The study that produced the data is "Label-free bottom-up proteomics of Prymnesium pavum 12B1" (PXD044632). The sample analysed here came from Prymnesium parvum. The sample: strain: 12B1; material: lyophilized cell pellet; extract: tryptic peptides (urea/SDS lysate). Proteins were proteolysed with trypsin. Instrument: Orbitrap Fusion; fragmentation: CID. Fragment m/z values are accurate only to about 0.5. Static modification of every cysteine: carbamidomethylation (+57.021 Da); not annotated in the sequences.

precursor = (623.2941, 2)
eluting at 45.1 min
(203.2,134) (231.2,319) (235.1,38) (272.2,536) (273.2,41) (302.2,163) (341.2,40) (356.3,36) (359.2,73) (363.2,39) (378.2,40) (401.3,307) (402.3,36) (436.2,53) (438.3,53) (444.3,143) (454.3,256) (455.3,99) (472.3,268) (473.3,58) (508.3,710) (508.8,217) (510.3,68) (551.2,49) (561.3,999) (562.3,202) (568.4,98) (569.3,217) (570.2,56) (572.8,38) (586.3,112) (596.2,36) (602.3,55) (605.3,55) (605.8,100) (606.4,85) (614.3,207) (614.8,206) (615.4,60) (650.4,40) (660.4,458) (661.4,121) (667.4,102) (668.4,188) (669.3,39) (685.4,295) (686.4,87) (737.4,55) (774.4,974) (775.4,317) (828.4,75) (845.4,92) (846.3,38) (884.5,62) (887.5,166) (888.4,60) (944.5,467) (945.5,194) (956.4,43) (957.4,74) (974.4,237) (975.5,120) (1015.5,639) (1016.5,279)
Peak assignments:
203.2	a2
231.2	b2
272.2	y2
302.2	b3
341.2	b4-H2O
359.2	b4
401.3	y3
402.3	y3 iso1
444.3	y7++ or a5
454.3	b5-H2O
455.3	b5-H2O iso1
472.3	b5
473.3	b5 iso1
508.3	y9++
561.3	y4
562.3	y4 iso1
568.4	b6-H2O
569.3	b6-NH3
570.2	b6-NH3 iso1
572.8	y10++
586.3	b6
614.3	p-H2O++
660.4	y5
661.4	y5 iso1
667.4	b7-H2O
668.4	b7-NH3
669.3	b7-NH3 iso1
685.4	b7
686.4	b7 iso1
774.4	y6
775.4	y6 iso1
828.4	b8-NH3
845.4	b8
846.3	b8 iso1
887.5	y7
888.4	y7 iso1
944.5	y8
945.5	y8 iso1
956.4	b9-H2O
957.4	b9-NH3
974.4	b9
975.5	b9 iso1
1015.5	y9
1016.5	y9 iso1
First choice: TEAGLNVCEPR
ID confidence: secure, 99%
Mods: only the fixed ones
Monoisotopic mass: 1244.5819 Da
Bond coverage: 9 of 10
Source protein: ShKT domain-containing protein (AB1Y20_020673, A0AB34JXV7)
Position in protein: 221-231
Observed mass: 1244.574 Da